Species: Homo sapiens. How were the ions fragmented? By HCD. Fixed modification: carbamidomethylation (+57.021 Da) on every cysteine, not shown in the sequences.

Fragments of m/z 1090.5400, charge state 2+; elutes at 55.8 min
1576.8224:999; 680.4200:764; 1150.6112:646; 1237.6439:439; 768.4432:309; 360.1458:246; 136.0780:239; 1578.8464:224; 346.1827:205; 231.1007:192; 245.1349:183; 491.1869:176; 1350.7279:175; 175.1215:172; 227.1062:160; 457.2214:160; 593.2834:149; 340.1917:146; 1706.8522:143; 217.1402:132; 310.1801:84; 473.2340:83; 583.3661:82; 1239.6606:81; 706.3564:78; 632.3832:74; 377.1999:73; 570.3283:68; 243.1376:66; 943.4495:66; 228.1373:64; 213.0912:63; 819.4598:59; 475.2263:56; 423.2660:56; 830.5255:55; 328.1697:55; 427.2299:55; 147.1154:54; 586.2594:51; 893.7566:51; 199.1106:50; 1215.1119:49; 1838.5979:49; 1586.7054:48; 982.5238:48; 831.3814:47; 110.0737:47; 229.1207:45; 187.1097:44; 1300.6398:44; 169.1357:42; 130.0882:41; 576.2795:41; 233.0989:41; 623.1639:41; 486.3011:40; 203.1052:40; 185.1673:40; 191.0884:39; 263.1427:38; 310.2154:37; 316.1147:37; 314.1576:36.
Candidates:
1. IMTEEPELSPAYLISEAMR, 0.99
PTMs: none
Theoretical neutral mass: 2179.0541 Da
Mass error: +5.2 ppm
Explained intensity: 63%
Bond coverage: 13 of 18
Organism: Homo sapiens
Precursor neutral mass: 2179.065 Da
Residues the ladder does not order: I1-M2, P6-E7, P10-A11, S15-E16, A17-M18
Matched peaks:
136.08 → immonium Y
175.12 → y(1)
199.11 → int EP-CO
203.11 → int TE-CO
213.09 → int TE-H2O
217.14 → a(2)
227.11 → int EP
231.10 → int TE
233.10 → int MT
243.14 → int EL
245.13 → b(2)
328.17 → b(3)-H2O
340.19 → int PEL
346.18 → b(3)
360.15 → int TEE
377.20 → y(3)
457.22 → b(4)-H2O
475.23 → b(4)
491.19 → int MTEE
586.26 → b(5)-H2O
593.28 → y(5)
706.36 → y(6)
819.46 → y(7)
943.45 → b(8)
982.52 → y(8)
1150.61 → y(10)
1237.64 → y(11)
1350.73 → y(12)
1576.82 → y(14)